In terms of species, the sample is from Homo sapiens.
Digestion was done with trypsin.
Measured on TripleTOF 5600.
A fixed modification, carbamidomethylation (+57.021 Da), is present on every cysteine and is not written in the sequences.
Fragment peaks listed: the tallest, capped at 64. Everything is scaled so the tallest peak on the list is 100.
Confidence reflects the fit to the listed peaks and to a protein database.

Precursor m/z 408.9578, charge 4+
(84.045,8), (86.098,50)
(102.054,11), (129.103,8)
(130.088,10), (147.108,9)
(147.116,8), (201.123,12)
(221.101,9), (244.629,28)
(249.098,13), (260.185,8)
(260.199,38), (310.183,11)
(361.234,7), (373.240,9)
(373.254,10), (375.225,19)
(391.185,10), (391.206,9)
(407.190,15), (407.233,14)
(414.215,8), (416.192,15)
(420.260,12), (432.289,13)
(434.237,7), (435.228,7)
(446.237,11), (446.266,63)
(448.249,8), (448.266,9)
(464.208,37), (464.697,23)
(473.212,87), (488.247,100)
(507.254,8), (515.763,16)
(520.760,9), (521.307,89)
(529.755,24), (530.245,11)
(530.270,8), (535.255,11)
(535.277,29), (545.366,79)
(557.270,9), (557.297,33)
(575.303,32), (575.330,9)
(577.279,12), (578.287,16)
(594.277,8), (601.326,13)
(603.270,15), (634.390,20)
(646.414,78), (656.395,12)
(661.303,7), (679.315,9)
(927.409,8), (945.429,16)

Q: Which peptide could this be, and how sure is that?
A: EHQAHVENLEADIK (confident)

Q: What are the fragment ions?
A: 84.045 Imm-E-H2O | 86.098 Imm-L/I | 102.054 a1 | 129.103 y1-H2O | 130.088 y1-NH3 | 249.098 b2-H2O | 260.199 y2 | 375.225 y3 | 407.190 b7-H2O²⁺ | 416.192 b7²⁺ | 446.266 y4 | 464.208 b8-H2O²⁺ | 464.697 b8-NH3²⁺ | 473.212 b8²⁺ | 507.254 y9-NH3²⁺ | 529.755 b9²⁺ | 557.297 y5-H2O | 575.303 y5 | 594.277 b10²⁺ | 603.270 b5 | 927.409 b8-H2O | 945.429 b8

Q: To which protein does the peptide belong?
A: Golgin subfamily A member 4 (GOLGA4, Q13439), residues 774 to 787.

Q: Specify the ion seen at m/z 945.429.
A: m/z 945.429 is identified as b8, representing the first 8 residues (EHQAHVEN), charge 1+.

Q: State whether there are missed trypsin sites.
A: It has none.

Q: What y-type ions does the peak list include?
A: y2, y3, y4 and y5.